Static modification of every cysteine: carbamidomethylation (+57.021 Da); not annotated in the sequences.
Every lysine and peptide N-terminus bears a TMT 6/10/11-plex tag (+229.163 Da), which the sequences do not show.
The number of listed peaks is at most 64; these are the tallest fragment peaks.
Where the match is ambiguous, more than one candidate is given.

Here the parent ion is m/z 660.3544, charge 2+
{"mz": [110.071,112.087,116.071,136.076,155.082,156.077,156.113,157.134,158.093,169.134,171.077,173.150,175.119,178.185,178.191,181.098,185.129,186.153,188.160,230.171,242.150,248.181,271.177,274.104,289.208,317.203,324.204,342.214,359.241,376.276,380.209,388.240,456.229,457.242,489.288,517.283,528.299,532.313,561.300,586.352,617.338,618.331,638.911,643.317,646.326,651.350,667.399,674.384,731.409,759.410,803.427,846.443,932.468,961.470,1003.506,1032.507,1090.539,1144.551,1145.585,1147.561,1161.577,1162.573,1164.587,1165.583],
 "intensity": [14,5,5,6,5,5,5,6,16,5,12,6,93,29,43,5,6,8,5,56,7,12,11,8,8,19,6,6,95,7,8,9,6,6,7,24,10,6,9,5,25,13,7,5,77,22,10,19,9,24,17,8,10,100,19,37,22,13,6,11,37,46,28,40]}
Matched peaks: 175.119 -> y1 | 359.241 -> y3 | 561.300 -> y5 | 674.384 -> y6 | 803.427 -> y7 | 932.468 -> y8 | 1003.506 -> y9 | 317.203 -> b1 | 388.240 -> b2 | 517.283 -> b3 | 646.326 -> b4 | 759.410 -> b5 | 846.443 -> b6 | 961.470 -> b7 | 1032.507 -> b8 | 1145.585 -> b9 | 158.093 -> y1-NH3 | 271.177 -> y2-NH3 | 342.214 -> y3-NH3 | 457.242 -> y4-NH3 | 289.208 -> a1 | 489.288 -> a3 | 618.331 -> a4 | 651.350 -> precursor-H2O²⁺ | 157.134 -> int. AI-CO | 185.129 -> int. AI | 274.104 -> int. SDA | 112.087 -> immonium R-NH3 | 230.171 -> tag ion
Peptide candidates:
1. SAEEISDAIR (confidence 0.99)
Mods: only the fixed ones | Elemental formula: C52[13C]4H95N14[15N]O21 | Calculated monoisotopic mass: 1318.6931 Da | Precursor mass error: +0.8 ppm | Matched intensity: 61% | From protein: Cytoplasmic dynein 1 heavy chain 1 (DYNC1H1, Q14204) | Taxon: Homo sapiens | Neutral mass: 1318.694 Da | Order not fixed by the main ion series: none

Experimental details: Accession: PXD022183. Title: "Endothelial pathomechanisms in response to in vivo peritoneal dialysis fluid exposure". Sample organism: Homo sapiens. The study examines how exposure to conventional glucose-based peritoneal dialysis fluid changes the proteome of peritoneal vascular endothelium. Omental arterioles were micro-dissected from biopsies of children on peritoneal dialysis and of age-matched controls with normal renal function, then compared by TMT multiplexed proteomics; a parallel in vitro endothelial cell model tested dialysis fluid with and without alanyl-glutamine. The proteins underwent trypsin digestion. Peptides were fragmented with HCD and the spectra were recorded on Q Exactive.